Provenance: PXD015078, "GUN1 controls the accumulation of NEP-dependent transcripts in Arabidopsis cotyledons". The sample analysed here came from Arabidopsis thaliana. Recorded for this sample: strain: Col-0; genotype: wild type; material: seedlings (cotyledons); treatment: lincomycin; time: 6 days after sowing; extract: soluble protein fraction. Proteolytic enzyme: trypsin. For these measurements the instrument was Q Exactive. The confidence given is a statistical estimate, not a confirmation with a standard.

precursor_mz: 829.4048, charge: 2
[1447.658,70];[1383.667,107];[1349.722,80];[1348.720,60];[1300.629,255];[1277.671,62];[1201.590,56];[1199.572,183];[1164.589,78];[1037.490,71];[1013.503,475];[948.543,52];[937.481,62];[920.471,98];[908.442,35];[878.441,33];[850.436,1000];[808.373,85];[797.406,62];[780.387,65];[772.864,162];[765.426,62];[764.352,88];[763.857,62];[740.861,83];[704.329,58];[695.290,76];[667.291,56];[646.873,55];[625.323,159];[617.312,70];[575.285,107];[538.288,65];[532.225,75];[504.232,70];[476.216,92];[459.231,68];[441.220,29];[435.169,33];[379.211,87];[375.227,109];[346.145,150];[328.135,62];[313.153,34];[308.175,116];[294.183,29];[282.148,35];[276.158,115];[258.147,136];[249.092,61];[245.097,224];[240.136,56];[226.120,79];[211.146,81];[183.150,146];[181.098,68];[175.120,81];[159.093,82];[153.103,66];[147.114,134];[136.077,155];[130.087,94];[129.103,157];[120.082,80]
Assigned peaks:
| m/z | ion |
|---|---|
| 850.436 | y7 |
| 1013.503 | y8 |
| 1300.629 | y10 |
| 245.097 | PM(+15.99) internal |
| 1199.572 | y9 |
| 772.864 | y12++ |
| 625.323 | y5 |
| 129.103 | y1-H2O |
| 136.077 | imm. Y |
| 346.145 | PM(+15.99)T internal |
| 183.150 | a2 |
| 258.147 | y2-H2O |
| 147.114 | y1 |
| 276.158 | y2 |
| 375.227 | y3 |
| 1383.667 | y11-CH4SO |
| 575.285 | PQSYV internal |
| 130.087 | y1-NH3 |
| 476.216 | YPQS internal |
| 764.352 | y12-NH3++ |
| 808.373 | b6 |
| 740.861 | y12-CH4SO++ |
| 159.093 | imm. W |
| 211.146 | b2 |
| 226.120 | PQ internal |
| 695.290 | PM(+15.99)TWY internal |
| 532.225 | PM(+15.99)TW internal |
| 1447.658 | y11 |
| 459.231 | b4 |
| 538.288 | y4 |
| 797.406 | p-CH4SO++ |
| 328.135 | PM(+15.99)T-H2O internal |
| 763.857 | y12-H2O++ |
| 249.092 | M(+15.99)T internal |
| 704.329 | PQSYVE internal |
| 313.153 | PQS internal |
| 294.183 | b3-CH4SO |
| 441.220 | b4-H2O |
Sequence: LPM(+15.99)TWYPQSYVEK [confident]
Chemical formula: C78H112N16O22S; Calculated mass: 1656.7858 Da; Bond coverage: 11 of 12; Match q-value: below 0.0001; Observed mass: 1656.795 Da